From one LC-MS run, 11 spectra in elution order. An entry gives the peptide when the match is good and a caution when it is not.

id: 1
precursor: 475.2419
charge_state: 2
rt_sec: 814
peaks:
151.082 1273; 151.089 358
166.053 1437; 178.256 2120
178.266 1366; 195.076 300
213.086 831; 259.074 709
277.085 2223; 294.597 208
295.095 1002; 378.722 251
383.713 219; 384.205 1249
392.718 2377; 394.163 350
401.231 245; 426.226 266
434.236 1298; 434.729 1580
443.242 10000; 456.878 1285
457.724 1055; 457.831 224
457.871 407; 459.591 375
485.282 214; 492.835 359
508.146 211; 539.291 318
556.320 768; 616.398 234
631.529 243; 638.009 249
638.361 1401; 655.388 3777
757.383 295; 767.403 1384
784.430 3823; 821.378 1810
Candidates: {"KAREAVEM[Oxidation]": "95%"}
Peak annotations:
166.053  y1
277.085  y2-H2O
295.095  y2
383.713  b7-H2O^2+
384.205  b7-NH3^2+
392.718  b7^2+
394.163  y3
443.242  p-CH4SO^2+
485.282  b4
539.291  b5-NH3
556.320  b5
638.361  b6-NH3
655.388  b6
757.383  y7-CH4SO
767.403  b7-NH3
784.430  b7
821.378  y7

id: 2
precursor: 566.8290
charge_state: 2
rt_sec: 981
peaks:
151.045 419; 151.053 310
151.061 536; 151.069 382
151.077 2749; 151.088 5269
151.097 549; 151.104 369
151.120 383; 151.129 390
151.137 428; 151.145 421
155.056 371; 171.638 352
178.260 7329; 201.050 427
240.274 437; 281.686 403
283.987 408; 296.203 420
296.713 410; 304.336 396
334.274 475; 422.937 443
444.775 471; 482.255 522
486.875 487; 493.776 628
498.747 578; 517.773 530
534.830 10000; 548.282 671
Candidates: no confident match

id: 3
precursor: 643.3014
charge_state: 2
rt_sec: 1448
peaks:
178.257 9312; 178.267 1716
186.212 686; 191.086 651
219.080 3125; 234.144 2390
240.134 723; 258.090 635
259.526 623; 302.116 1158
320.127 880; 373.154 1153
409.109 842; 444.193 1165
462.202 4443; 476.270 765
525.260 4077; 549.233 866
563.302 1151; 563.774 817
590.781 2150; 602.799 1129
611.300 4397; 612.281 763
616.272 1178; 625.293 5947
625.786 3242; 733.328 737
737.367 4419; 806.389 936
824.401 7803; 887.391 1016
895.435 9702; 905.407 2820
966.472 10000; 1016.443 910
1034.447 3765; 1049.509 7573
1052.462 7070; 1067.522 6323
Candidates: unidentified

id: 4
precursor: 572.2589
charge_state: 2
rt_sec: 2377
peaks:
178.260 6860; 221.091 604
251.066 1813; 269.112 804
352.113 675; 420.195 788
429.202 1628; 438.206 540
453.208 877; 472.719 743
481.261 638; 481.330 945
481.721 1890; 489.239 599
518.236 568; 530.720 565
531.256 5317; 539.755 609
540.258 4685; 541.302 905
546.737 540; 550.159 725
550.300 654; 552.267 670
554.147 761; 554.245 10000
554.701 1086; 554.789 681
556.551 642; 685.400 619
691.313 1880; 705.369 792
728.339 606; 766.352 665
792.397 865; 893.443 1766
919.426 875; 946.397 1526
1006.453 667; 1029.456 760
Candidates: {"HSLDM[Oxidation]KFSY": "90%"}
Peak annotations:
269.112  y2
429.202  b7-H2O^2+
438.206  b7^2+
453.208  b4
472.719  b8-H2O^2+
481.721  b8^2+
540.258  p-CH4SO^2+
691.313  y5
728.339  b6
919.426  y7
1006.453  y8

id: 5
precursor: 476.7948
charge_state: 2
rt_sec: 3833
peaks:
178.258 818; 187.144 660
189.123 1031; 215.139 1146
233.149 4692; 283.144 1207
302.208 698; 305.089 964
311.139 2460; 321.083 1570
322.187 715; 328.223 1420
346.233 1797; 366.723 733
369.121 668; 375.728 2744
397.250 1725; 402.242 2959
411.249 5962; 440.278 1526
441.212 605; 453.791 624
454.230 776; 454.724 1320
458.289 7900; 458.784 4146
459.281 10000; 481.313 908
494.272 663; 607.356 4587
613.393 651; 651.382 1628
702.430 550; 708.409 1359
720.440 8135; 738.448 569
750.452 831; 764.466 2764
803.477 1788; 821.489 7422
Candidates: {"AIHTAILTL": "90%"}
Peak annotations:
215.139  y2-H2O
233.149  y2
322.187  b3
328.223  y3-H2O
346.233  y3
375.728  y7-H2O^2+
402.242  b8-H2O^2+
411.249  b8^2+
494.272  b5
607.356  b6
613.393  y6-H2O
702.430  b7-H2O
720.440  b7
750.452  y7-H2O
803.477  b8-H2O
821.489  b8
Further peaks fit a co-eluting peptide: TISHVIIGL (2+, m/z 476.79): y2 189.123, y3 302.208, b6 651.382, y7 738.448, b7 764.466

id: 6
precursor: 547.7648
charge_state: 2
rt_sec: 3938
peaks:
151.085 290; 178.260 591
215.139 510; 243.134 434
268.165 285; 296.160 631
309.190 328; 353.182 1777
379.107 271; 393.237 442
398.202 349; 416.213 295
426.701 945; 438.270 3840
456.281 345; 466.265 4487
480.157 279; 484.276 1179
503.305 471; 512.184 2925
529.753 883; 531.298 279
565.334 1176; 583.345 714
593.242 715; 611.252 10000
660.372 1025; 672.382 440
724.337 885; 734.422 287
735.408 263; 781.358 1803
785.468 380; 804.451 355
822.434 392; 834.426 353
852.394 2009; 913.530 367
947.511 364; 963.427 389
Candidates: {"EIQLVSCCLS": "90%"}
Peak annotations:
215.139  a2
243.134  b2
353.182  b3-H2O
456.281  a4
466.265  b4-H2O
484.276  b4
512.184  y5
565.334  b5-H2O
583.345  b5
593.242  y6-H2O
611.252  y6
724.337  y7
852.394  y8

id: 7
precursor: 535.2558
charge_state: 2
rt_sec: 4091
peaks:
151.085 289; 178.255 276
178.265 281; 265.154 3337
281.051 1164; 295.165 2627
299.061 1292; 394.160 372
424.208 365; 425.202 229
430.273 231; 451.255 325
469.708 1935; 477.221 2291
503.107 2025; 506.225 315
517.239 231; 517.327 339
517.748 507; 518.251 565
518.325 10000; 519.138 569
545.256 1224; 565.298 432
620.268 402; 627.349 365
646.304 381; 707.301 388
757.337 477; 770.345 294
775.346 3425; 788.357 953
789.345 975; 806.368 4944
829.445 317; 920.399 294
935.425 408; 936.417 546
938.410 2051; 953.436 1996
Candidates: {"ETVSTQELY": "70%", "QTSDITEYL": "15%", "anything else": "15%"}
Peak annotations (best match):
295.165  y2
424.208  y3
518.251  b5
646.304  b6
757.337  b7-H2O
775.346  b7
Further peaks fit a co-eluting peptide: ETFQNSVFV (2+, m/z 535.76): y2 265.154, y4 451.255, b4 506.225, y5 565.298, b5 620.268, b6 707.301, b7 806.368, b8 953.436

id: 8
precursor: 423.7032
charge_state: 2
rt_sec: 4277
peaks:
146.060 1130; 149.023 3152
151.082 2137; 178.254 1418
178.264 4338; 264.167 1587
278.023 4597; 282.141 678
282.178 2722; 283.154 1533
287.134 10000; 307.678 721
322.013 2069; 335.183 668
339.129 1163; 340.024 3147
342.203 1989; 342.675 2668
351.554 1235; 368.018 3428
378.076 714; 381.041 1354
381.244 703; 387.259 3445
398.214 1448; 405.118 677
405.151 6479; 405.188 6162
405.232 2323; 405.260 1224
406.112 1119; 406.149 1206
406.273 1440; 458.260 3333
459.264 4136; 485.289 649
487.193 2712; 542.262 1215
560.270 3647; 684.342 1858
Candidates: unidentified

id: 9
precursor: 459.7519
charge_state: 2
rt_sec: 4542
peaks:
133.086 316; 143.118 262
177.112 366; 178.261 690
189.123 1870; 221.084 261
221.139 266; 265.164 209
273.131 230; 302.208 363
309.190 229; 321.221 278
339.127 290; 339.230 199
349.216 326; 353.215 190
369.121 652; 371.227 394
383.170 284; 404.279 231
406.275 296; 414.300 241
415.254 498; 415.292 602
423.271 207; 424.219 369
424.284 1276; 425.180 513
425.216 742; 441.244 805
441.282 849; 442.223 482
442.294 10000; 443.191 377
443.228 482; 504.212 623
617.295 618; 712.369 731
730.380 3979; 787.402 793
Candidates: {"MDKELLGI": "45%", "IGDM[Oxidation]AILGI": "25%", "anything else": "30%"}
Peak annotations (best match):
189.123  y2
302.208  y3
353.215  int(KEL-H2O)
371.227  int(KEL)
415.292  y4
504.212  b4
617.295  b5
712.369  b6-H2O
730.380  b6
787.402  b7

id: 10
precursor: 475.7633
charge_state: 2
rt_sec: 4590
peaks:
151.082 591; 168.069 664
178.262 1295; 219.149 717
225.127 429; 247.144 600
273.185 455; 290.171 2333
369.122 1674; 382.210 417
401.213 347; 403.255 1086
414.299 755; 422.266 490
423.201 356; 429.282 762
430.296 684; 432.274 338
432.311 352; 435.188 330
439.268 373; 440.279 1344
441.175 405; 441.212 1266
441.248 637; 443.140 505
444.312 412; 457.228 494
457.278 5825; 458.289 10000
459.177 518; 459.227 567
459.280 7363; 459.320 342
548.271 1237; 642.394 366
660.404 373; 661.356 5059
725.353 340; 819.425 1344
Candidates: {"YAAEIISAL": "85%", "anything else": "15%"}
Peak annotations:
290.171  y3
403.255  y4
435.188  b4
548.271  b5
661.356  b6
819.425  b8

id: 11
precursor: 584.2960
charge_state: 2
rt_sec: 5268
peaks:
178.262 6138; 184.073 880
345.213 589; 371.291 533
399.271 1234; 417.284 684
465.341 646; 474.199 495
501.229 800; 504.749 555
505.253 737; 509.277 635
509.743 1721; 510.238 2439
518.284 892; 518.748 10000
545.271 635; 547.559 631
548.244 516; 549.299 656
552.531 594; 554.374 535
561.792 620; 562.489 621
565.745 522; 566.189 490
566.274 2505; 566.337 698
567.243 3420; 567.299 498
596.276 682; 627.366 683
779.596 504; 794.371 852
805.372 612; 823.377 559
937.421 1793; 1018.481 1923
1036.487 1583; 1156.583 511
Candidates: unknown

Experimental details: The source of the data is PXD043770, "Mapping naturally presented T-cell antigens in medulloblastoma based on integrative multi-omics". The biological source of the sample is Homo sapiens. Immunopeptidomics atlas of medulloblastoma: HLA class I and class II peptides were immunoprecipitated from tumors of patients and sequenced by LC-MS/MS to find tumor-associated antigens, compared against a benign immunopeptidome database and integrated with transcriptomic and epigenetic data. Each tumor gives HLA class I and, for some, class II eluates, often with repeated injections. Recorded for this sample: material: brain tumor tissue; clinical group: medulloblastoma; extract: HLA class I immunoprecipitation (W6/32). There was no protease digestion in this experiment. The instrument was Orbitrap Fusion Lumos, and the fragmentation method was CID.